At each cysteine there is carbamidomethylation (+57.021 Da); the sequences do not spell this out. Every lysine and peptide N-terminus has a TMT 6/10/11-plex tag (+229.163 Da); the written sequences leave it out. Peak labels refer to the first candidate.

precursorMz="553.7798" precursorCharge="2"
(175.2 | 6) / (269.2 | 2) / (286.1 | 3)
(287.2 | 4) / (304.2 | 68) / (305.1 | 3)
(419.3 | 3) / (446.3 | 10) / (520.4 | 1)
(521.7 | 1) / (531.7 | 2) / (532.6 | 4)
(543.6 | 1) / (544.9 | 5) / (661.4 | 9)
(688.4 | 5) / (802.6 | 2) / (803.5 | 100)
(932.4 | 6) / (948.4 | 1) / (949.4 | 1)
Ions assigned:
ion	m/z
y(1)+	175.2
y(2)+	304.2
y(3)+	419.3
y(5)+	661.4
b(2)+	446.3
b(4)+	688.4
b(5)+	803.5
b(6)+	932.4
y(2)-H2O+	286.1
y(2)-NH3+	287.2
prec-H2O++	544.9
Putative peptide: TDLEDER 0.98
Error: -0.3 ppm; Protein: Ras-related protein Rap-1 (PAPYR_7758, A0ABQ8UHZ1); Neutral mass: 1105.545 Da; Residues whose order the peaks leave open: T1-D2, L3-E4

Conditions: The analysed material came from Paratrimastix pyriformis. Recorded for this sample: material: cells; tmt channels: differential centrifugation subcellular fractions (LOPIT). Proteolysis was carried out with trypsin. Instrument: Orbitrap Fusion (fragmentation by CID). Fragment m/z values are accurate only to about 0.5.